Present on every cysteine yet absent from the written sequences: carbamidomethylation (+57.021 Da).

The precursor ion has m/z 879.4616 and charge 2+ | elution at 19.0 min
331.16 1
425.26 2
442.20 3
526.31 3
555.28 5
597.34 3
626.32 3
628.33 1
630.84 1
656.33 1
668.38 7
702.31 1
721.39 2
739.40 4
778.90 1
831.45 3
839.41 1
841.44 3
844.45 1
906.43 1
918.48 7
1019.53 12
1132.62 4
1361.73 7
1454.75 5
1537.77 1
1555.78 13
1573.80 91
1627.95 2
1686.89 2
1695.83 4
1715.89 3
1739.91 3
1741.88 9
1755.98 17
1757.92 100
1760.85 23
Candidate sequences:
- ALPDTQITSYAATLHR, 99%
Calculated monoisotopic mass: 1756.9108 Da | Explained intensity: 75% | Bond coverage: 11 of 15 | Source protein: Hyccin 2 (Hycc2, Q8C729) | Location: 18-33 | Organism: Mus musculus
Fragment assignments: 425.26 y3 +LHR; 526.31 y4 +T; 597.34 y5 +A; 668.38 y6 +A; 831.45 y7 +Y; 918.48 y8 +S; 1019.53 y9 +T; 1132.62 y10 +I; 630.84 y11^2 +Q; 1573.80 y14 +PDT; 1686.89 y15 +L; 626.32 b6; 739.40 b7 +I; 1555.78 y14-18; 778.90 y14-17^2; 721.39 b7-18; 1757.92 parent; 555.28 internal-PDTQI; 656.33 internal-PDTQIT

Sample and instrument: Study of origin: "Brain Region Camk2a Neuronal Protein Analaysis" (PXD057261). The sample originates from Mus musculus. Recorded for this sample: extract: BONCAT-labelled protein enrichment (DBCO beads). enzyme=trypsin. Data acquired on timsTOF Pro.